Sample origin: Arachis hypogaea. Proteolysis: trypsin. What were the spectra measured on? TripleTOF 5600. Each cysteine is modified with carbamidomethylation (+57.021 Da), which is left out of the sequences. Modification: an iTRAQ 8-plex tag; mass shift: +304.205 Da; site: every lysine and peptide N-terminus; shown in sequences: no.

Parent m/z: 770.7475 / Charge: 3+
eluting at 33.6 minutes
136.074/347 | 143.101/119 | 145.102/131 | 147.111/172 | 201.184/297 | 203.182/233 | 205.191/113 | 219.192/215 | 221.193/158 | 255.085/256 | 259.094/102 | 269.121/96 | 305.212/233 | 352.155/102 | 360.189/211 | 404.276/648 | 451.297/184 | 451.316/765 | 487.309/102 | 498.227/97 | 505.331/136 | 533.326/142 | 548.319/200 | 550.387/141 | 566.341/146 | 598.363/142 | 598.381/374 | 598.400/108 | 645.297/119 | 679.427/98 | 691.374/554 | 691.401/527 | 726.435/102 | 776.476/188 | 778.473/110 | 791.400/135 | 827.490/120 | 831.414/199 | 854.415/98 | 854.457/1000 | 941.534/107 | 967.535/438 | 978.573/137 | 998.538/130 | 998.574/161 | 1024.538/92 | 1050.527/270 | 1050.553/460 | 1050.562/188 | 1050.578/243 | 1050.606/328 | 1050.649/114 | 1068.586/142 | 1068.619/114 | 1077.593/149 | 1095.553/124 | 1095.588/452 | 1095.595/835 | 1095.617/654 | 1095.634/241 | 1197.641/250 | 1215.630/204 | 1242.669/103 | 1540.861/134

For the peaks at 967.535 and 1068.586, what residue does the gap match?
The spacing of 101.051 matches threonine (T), whose residue mass is 101.048.

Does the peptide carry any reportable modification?
No, nothing to report.

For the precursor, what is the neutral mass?
Applying (m/z − 1.00728) × 3 yields 2309.221 Da.

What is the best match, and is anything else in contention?
  VTGEYLTFPGGGTQFK - 99%

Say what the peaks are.
* 136.074 = imm Y
* 305.212 = tag ion
* 404.276 = b1
* 451.316 = y1
* 487.309 = b2-H2O
* 498.227 = int. PGGGTQ
* 505.331 = b2
* 548.319 = y8++
* 598.381 = y2
* 691.401 = b4
* 726.435 = y3
* 827.490 = y4
* 854.457 = b5
* 941.534 = y6
* 967.535 = b6
* 998.574 = y7
* 1050.578 = b7-H2O
* 1068.586 = b7
* 1077.593 = y8-H2O
* 1095.617 = y8
* 1197.641 = b8-H2O
* 1242.669 = y9

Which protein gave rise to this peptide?
Methyltransferase PMT26 (Ahy_A03g012177, A0A445DSQ3), residues 393 to 408; the same sequence is also encoded elsewhere (other genes: 5).

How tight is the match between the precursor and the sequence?
Computed m/z 770.7578, giving -13.4 ppm error.